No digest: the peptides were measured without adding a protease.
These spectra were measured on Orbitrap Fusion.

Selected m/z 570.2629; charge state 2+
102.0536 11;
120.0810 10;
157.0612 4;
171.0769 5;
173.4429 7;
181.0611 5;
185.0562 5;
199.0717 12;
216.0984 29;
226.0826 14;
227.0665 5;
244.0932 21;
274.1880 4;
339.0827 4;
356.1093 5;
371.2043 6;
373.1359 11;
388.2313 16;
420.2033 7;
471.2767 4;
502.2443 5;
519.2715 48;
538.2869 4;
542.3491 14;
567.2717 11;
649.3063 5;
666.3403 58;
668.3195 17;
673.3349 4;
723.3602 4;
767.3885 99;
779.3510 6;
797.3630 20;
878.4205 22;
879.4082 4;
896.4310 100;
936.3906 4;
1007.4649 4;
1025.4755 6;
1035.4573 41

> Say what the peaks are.
- y2+, 274.1880
- y3+, 388.2313
- y4+, 519.2715
- y5+, 666.3403
- y6+, 767.3885
- y7+, 896.4310
- y8+, 1025.4755
- b2+, 244.0932
- b3+, 373.1359
- y3-NH3+, 371.2043
- y4-NH3+, 502.2443
- y7-H2O+, 878.4205
- y7-NH3+, 879.4082
- y8-H2O+, 1007.4649
- b2-H2O+, 226.0826
- b2-NH3+, 227.0665
- b3-NH3+, 356.1093
- a2+, 216.0984
- E immonium, 102.0536
- F immonium, 120.0810

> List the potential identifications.
NEETFMNRV
Estimated probability: 99%
Alternatives: n/a

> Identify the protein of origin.
Mortality factor 4-like protein 1 (MORF4L1, Q9UBU8), residues 185 to 193.